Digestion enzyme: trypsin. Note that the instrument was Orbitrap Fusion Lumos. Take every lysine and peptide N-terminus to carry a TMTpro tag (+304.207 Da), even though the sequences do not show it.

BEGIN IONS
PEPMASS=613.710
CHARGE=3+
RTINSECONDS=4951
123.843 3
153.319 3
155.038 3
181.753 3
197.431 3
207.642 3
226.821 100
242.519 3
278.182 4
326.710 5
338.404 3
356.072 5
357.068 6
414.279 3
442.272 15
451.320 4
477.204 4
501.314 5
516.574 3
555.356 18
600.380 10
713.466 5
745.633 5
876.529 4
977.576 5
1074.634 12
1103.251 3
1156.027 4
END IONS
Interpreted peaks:
501.314	y4
600.380	y5
713.466	y6
876.529	y7
977.576	y8
1074.634	y9
442.272	b1
555.356	b2
278.182	b2²⁺
326.710	b3²⁺
414.279	a1
Sequences that fit:
1. HLPLPTYLVVQVR (0.99)
Modifications: only the fixed ones
Molecular formula: C81[13C]7H144N20[15N]2O20
Monoisotopic mass: 1838.1103 Da
Cleavages seen: 9 of 12
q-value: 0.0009
Neutral mass: 1838.108 Da